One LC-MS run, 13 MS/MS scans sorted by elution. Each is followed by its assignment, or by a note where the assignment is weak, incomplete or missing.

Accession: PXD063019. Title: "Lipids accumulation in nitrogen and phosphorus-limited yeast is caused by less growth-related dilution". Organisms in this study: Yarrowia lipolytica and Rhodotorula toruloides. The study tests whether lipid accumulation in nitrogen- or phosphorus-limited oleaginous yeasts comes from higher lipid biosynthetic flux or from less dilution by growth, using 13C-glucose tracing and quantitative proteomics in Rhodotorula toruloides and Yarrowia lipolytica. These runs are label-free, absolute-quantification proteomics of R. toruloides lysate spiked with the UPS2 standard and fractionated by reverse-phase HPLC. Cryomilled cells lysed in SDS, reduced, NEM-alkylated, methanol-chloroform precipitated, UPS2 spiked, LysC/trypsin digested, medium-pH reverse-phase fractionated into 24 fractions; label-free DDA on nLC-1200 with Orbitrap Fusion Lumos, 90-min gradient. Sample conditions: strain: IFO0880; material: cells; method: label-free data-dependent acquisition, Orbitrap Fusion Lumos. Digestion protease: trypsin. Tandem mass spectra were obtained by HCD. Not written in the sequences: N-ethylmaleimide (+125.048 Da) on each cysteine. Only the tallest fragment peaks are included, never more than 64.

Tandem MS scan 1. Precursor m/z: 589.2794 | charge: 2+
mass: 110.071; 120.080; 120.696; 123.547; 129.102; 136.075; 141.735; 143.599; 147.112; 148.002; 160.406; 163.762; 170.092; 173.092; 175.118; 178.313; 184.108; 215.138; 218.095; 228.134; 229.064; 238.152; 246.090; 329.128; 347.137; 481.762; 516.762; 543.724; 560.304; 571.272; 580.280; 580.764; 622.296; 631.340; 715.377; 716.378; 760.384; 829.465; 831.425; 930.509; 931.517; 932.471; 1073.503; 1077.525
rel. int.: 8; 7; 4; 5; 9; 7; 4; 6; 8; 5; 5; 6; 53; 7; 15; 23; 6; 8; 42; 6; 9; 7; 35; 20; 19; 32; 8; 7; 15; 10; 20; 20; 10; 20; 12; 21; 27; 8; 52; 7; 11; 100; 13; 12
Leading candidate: NMTAEAAENVK (confident)
Explained peaks: y1-H2O (129.102), y1 (147.112), int(TA) (173.092), a2 (218.095), b2-NH3 (229.064), b2 (246.090), b3-H2O (329.128), b3 (347.137), y5 (560.304), parent-H2O^2 (580.280), parent-NH3^2 (580.764), y6 (631.340), y7 (760.384), y8 (831.425), y9 (932.471)

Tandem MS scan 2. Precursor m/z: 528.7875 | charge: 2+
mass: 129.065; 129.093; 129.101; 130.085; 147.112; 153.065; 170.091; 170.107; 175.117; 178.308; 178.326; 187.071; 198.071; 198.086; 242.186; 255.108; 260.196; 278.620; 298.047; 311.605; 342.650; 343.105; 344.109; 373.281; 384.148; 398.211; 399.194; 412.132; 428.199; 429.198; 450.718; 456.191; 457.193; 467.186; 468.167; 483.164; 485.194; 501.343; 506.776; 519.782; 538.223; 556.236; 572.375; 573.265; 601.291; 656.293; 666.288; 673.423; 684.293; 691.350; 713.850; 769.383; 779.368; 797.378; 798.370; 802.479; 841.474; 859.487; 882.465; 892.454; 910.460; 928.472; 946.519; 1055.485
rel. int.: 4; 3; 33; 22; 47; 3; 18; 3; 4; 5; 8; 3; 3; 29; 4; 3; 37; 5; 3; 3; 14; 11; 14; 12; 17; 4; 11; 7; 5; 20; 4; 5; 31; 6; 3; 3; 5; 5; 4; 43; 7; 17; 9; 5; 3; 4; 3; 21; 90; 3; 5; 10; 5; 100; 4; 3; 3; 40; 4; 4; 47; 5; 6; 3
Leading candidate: QS[Dehydrated]GETAQLLK (likely)
Explained peaks: y1-H2O (129.101), y1-NH3 (130.085), y1 (147.112), a2 (170.091), int(GE) (187.071), b2 (198.086), y2-H2O (242.186), b3 (255.108), y2 (260.196), y3 (373.281), b4 (384.148), b5-H2O (467.186), b5-NH3 (468.167), b5 (485.194), y4 (501.343), parent-H2O^2 (519.782), b6-H2O (538.223), b6 (556.236), y5 (572.375), b7-H2O (666.288), y6 (673.423), b7 (684.293), a8 (769.383), b8-H2O (779.368), b8 (797.378), y8-H2O (841.474), y8 (859.487), a9 (882.465), b9-H2O (892.454), b9 (910.460)

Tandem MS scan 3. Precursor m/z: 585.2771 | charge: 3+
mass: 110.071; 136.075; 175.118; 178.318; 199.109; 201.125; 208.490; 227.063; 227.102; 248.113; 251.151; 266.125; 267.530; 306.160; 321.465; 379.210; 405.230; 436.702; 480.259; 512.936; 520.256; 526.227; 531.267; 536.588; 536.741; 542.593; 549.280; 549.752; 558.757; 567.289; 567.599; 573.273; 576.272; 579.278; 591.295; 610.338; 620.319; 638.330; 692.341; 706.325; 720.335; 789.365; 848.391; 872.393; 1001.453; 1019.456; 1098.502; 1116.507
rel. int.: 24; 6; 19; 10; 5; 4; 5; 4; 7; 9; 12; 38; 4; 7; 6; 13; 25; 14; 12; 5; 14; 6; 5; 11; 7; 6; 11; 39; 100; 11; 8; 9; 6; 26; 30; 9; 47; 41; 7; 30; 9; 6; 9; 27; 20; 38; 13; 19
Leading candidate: GAHLTSAPETT[Dehydrated]DADVMR (likely) / GAHLTSAPET[Dehydrated]TDADVMR (unlikely)
The peaks do not settle the modification site.
Explained peaks for the first candidate: imm H (110.071), y1 (175.118), int(PE-CO) (199.109), int(PE) (227.102), b3-H2O (248.113), int(HL) (251.151), b3 (266.125), y2 (306.160), b4 (379.210), y3 (405.230), y8-H2O^2 (436.702), b5 (480.259), y4 (520.256), y15^3 (542.593), b6-H2O (549.280), y10-H2O^2 (549.752), y10^2 (558.757), b6 (567.289), y5-H2O (573.273), parent-H2O^3 (579.278), y5 (591.295), a7 (610.338), b7-H2O (620.319), b7 (638.330), y6 (706.325), y7 (789.365), y8-H2O (872.393), y9-H2O (1001.453), y9 (1019.456), y10-H2O (1098.502), y10 (1116.507)

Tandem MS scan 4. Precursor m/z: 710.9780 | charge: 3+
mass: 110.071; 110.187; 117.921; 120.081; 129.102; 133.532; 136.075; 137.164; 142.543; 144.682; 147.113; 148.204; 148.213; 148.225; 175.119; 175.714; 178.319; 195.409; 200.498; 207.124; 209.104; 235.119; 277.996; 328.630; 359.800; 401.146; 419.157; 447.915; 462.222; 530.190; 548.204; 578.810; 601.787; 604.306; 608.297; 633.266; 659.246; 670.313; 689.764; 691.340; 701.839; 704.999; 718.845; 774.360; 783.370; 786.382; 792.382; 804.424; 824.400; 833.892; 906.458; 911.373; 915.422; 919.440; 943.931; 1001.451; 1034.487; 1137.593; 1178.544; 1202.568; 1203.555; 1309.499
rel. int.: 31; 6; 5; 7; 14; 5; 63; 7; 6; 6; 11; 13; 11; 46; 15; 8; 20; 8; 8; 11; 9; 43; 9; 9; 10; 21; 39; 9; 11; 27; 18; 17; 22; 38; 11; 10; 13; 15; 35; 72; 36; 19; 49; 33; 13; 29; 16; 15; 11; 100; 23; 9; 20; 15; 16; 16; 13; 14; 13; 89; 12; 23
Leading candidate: EN[Deamidated]GYTEPHPADDLSGSDVAR (probable)
Explained peaks: imm H (110.071), imm Y (136.075), y1 (175.119), int(PH-CO) (207.124), int(PH) (235.119), b5-H2O (548.204), y12^2 (601.787), y6 (604.306), int(PHPADD) (633.266), y13^2 (670.313), y7 (691.340), y14^2 (718.845), y15-H2O^2 (774.360), y15^2 (783.370), y8 (804.424), y16^2 (833.892), y17^2 (915.422), y9 (919.440), y18^2 (943.931), y19^2 (1001.451), y10 (1034.487), y12 (1202.568), b12-H2O (1309.499)

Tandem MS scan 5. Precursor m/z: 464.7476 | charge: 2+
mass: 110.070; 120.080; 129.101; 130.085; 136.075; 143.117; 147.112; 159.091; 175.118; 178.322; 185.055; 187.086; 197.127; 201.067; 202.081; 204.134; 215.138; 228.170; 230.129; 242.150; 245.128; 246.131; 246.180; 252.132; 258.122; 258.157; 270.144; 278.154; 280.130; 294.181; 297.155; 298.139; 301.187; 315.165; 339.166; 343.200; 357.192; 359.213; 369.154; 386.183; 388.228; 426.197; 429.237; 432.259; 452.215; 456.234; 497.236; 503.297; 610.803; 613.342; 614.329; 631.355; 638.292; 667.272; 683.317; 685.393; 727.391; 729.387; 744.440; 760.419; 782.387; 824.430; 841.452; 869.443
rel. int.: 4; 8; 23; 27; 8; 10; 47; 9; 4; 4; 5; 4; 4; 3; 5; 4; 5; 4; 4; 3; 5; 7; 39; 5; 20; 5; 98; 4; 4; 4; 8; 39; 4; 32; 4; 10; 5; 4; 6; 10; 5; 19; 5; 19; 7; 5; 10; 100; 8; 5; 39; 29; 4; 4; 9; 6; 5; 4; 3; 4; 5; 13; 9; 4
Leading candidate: SN[Ammonia-loss]IQAWVK (likely)
Explained peaks: y1-H2O (129.101), y1-NH3 (130.085), y1 (147.112), imm W (159.091), b2 (185.055), y2-H2O (228.170), int(AW-CO) (230.129), int(IQ) (242.150), y2 (246.180), int(AW) (258.122), a3 (270.144), b3-H2O (280.130), b3 (298.139), int(N[Ammonia-loss]IQ) (339.166), int(AWV) (357.192), int(QAW) (386.183), b4 (426.197), y3 (432.259), parent-NH3^2 (456.234), b5 (497.236), y4 (503.297), y5-NH3 (614.329), y5 (631.355), b6 (683.317), y6 (744.440), b7 (782.387), y7-NH3 (824.430), y7 (841.452)

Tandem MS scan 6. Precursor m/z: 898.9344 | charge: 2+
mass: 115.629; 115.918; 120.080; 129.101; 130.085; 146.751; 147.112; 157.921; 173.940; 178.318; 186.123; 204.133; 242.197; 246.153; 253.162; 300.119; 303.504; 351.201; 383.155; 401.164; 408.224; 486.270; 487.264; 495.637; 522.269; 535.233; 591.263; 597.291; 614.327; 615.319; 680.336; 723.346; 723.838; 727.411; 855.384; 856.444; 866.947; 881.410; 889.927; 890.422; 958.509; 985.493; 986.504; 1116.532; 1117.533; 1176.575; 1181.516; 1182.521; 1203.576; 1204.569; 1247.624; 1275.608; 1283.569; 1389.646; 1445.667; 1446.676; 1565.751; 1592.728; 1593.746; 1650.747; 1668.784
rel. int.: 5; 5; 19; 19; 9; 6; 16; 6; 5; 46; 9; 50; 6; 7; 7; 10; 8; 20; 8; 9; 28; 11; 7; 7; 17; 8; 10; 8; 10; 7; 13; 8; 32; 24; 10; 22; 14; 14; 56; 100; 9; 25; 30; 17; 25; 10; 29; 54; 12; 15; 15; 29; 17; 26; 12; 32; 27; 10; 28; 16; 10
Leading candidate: RISEQIEEMSANGFGK selected as M+1 (confident)
Explained peaks: imm F (120.080), y1-H2O (129.101), y1-NH3 (130.085), y1 (147.112), y2-H2O (186.123), y2 (204.133), a2 (242.197), b2-NH3 (253.162), y3 (351.201), y4 (408.224), b4 (486.270), y5 (522.269), y10^2 (535.233), b5-NH3 (597.291), b5 (614.327), y7 (680.336), b13^2 (723.346), b6 (727.411), b7 (856.444), parent-NH3^2 (889.927), parent-NH3^2 M+1 (890.422), b8 (985.493), b8 M+1 (986.504), b9 (1116.532), b9 M+1 (1117.533), b10 (1203.576), b10 M+1 (1204.569), b13 (1445.667), b13 M+1 (1446.676), b14 (1592.728)

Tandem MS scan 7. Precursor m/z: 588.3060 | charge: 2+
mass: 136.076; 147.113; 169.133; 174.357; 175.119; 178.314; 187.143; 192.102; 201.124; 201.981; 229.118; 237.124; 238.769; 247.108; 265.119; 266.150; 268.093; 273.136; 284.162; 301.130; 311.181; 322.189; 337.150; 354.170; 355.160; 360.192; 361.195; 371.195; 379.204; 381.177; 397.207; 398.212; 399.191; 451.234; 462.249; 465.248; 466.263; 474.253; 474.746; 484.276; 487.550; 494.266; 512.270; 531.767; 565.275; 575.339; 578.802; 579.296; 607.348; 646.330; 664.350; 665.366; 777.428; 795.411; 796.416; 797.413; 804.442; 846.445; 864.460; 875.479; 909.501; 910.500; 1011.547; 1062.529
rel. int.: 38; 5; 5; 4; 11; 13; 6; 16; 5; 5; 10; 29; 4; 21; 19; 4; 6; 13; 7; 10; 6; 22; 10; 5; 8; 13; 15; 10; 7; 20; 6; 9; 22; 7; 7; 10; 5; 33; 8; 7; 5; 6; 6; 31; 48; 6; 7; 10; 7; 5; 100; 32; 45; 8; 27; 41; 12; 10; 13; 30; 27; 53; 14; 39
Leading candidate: LDT[Dehydrated]SIVNEFR (probable)
Explained peaks: y1 (175.119), a2 (201.124), b2 (229.118), a3 (284.162), y2 (322.189), a4 (371.195), b4-H2O (381.177), b4 (399.191), y3 (451.234), y8-H2O^2 (465.248), y8^2 (474.253), a5 (484.276), b5-H2O (494.266), b5 (512.270), y9^2 (531.767), y4 (565.275), parent-H2O^2 (579.296), y5-H2O (646.330), y5 (664.350), y6 (777.428), y7-H2O (846.445), y7 (864.460), y9 (1062.529)

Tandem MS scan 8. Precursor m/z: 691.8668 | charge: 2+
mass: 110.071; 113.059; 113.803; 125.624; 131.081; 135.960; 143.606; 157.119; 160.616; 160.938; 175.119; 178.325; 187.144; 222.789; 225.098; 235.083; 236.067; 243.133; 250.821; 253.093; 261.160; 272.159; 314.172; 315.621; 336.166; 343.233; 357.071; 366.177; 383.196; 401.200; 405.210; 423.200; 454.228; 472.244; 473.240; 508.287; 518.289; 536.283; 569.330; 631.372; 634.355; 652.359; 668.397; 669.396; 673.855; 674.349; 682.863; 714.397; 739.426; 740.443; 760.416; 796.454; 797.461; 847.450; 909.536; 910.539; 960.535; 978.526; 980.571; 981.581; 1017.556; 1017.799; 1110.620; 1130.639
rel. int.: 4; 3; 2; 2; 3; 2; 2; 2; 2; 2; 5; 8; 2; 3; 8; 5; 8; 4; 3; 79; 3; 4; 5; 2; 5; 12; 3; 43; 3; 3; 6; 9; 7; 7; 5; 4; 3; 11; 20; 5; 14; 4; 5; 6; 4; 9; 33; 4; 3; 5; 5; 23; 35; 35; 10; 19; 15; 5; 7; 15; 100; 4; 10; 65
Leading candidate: N[Deamidated]HLGLSELITER (confident)
Explained peaks: imm H (110.071), y1 (175.119), a2 (225.098), b2-H2O (235.083), b2-NH3 (236.067), int(EL) (243.133), b2 (253.093), b3 (366.177), y3 (405.210), b4 (423.200), a5 (508.287), y4 (518.289), b5 (536.283), y5 (631.372), y11^2 (634.355), parent-H2O^2 (682.863), y6 (760.416), y7 (847.450), y8 (960.535), b9 (978.526), y9 (1017.556), y10 (1130.639)

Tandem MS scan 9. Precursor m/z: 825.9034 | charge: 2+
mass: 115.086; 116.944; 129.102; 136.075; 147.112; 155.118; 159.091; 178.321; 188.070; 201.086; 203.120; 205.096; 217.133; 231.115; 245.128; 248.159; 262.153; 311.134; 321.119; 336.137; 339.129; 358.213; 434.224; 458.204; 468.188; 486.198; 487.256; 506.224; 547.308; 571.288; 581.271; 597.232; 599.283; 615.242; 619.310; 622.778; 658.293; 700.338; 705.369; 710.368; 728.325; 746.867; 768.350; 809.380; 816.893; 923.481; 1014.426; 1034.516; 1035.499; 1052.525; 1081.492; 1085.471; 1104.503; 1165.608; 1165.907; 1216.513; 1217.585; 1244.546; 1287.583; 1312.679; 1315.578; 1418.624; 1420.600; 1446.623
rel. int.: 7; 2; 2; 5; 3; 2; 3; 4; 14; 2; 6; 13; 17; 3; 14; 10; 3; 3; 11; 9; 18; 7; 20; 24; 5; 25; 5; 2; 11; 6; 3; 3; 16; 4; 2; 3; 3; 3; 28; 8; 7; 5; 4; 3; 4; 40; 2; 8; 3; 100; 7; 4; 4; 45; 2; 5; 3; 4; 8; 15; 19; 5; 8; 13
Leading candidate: D[Dehydrated]GSPFIEVNYLGETK (possible) / DGS[Dehydrated]PFIEVNYLGETK (possible)
The peaks do not settle the modification site.
Explained peaks for the first candidate: y1-H2O (129.102), imm Y (136.075), y1 (147.112), int(PF-CO) (217.133), int(PF) (245.128), y2 (248.159), a4 (311.134), b4-H2O (321.119), b4 (339.129), int(PFI) (358.213), y4 (434.224), a5 (458.204), b5-H2O (468.188), b5 (486.198), int(PFIE) (487.256), int(EVNY) (506.224), y5 (547.308), a6 (571.288), b6-H2O (581.271), b6 (599.283), y12^2 (705.369), y6 (710.368), b7 (728.325), b8-H2O (809.380), parent-H2O^2 (816.893), y8 (923.481), y9-H2O (1034.516), y9-NH3 (1035.499), y9 (1052.525), b10 (1104.503), y10 (1165.608), b11 (1217.585), y11 (1312.679)

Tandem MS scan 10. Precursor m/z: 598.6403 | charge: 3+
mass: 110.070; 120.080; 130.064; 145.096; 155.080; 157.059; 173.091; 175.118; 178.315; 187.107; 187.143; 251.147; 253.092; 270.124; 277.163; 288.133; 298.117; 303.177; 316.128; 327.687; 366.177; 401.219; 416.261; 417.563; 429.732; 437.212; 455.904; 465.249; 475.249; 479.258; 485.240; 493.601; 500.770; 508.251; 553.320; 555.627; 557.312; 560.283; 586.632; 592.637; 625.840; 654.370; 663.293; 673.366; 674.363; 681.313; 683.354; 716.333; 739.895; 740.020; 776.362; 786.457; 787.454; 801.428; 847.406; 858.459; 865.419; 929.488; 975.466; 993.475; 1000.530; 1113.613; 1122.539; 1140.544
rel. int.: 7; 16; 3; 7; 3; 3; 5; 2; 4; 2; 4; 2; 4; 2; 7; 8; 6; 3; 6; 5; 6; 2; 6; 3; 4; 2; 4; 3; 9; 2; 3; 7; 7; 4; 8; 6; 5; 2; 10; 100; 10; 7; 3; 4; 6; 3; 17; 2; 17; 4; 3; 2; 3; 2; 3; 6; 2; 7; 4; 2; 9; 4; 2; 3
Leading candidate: EWIDHLAAGFTHLQR (confident)
Explained peaks: imm H (110.070), imm F (120.080), y1 (175.118), int(DH) (253.092), y4^2 (277.163), a2 (288.133), b2-H2O (298.117), y2 (303.177), b2 (316.128), y5^2 (327.687), int(IDH) (366.177), y6^2 (401.219), y3 (416.261), y7^2 (429.732), int(DHLA) (437.212), y12^3 (455.904), y8^2 (465.249), int(IDHL) (479.258), y13^3 (493.601), y9^2 (500.770), y4 (553.320), y14^3 (555.627), y10^2 (557.312), parent-H2O^3 (592.637), y11^2 (625.840), y5 (654.370), b5-H2O (663.293), y12^2 (683.354), y13^2 (739.895), b6-H2O (776.362), y6 (801.428), b7-H2O (847.406), y7 (858.459), b7 (865.419), y8 (929.488), b9-H2O (975.466), b9 (993.475), y9 (1000.530), y10 (1113.613), b10-H2O (1122.539), b10 (1140.544)

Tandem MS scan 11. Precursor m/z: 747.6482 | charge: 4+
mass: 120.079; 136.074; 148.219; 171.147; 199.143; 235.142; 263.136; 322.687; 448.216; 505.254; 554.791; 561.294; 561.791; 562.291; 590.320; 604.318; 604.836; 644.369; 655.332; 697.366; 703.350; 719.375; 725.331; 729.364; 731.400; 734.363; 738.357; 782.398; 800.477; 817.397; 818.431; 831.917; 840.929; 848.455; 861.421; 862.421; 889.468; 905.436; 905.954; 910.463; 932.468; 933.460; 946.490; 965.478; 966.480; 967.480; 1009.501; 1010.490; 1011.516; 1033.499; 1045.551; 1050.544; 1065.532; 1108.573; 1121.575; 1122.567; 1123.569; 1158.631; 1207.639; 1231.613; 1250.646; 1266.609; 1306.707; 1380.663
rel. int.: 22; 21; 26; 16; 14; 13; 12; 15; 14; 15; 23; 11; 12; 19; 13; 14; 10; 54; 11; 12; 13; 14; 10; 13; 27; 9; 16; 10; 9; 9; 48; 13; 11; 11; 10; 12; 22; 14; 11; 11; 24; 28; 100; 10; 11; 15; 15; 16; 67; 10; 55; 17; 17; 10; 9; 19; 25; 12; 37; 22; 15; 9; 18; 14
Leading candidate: VVVGAHIDGYPVVSGETFIVGASSPITGTR selected as M+2 (confident)
Explained peaks: imm F (120.079), imm Y (136.074), a2 (171.147), b2 (199.143), y6^2 (322.687), b11^2 (554.791), b12^2 (604.318), y6 (644.369), b14^2 (697.366), y7 (731.400), y8 (818.431), b17-H2O^2 (831.917), b17^2 (840.929), b9 (848.455), y9 (889.468), y10 (946.490), b10 (1011.516), y11 (1045.551), b11 (1108.573), y12 (1158.631), b12 (1207.639), b13 (1306.707)

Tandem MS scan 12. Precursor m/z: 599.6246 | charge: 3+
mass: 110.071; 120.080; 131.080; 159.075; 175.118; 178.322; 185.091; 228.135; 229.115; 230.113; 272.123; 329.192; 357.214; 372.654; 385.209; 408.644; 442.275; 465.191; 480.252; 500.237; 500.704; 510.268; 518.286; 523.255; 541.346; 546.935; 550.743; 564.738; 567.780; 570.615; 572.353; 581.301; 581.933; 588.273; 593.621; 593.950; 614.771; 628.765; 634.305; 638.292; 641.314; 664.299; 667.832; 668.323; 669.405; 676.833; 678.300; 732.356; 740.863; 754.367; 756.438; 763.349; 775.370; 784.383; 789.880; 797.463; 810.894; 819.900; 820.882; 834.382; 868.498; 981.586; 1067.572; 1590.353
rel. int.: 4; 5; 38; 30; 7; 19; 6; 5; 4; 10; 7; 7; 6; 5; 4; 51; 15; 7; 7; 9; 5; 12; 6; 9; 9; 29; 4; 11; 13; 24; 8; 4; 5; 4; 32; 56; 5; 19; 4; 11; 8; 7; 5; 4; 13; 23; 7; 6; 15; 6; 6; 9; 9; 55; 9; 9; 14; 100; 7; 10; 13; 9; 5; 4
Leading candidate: SAASQAFDIAQQVIGPR with a calcium ion in place of two protons (+37.947 Da) (unlocalised) (probable)
Explained peaks: imm F (120.080), a2 (131.080), b2 (159.075), y1 (175.118), int(QV) (228.135), b3 (230.113), y3 (329.192), y4 (442.275), y14^3 (523.255), y5 (541.346), y15^3 (546.935), y10^2 (567.780), y16^3 (570.615), parent-H2O^3 (593.621), parent-NH3^3 (593.950), y11^2 (641.314), y12-H2O^2 (667.832), y12-NH3^2 (668.323), y6 (669.405), y12^2 (676.833), y13-NH3^2 (732.356), y13^2 (740.863), y14-H2O^2 (775.370), y14^2 (784.383), y7 (797.463), y15-H2O^2 (810.894), y15^2 (819.900), y8 (868.498), y9 (981.586)

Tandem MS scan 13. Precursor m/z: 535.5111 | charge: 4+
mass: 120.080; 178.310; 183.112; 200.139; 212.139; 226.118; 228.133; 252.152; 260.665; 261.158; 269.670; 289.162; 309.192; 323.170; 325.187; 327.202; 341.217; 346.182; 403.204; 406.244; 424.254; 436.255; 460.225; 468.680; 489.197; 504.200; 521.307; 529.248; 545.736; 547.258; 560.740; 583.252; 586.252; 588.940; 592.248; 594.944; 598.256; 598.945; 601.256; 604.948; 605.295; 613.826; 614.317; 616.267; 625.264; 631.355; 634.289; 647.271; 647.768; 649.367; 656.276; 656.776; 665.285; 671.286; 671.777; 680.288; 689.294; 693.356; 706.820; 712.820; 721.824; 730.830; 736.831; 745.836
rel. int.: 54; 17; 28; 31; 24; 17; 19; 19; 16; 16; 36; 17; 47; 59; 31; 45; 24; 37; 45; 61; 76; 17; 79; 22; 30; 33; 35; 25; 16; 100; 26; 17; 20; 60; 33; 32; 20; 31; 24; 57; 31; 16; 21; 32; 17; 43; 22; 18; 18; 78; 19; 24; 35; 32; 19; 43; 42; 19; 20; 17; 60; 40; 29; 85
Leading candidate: no confident match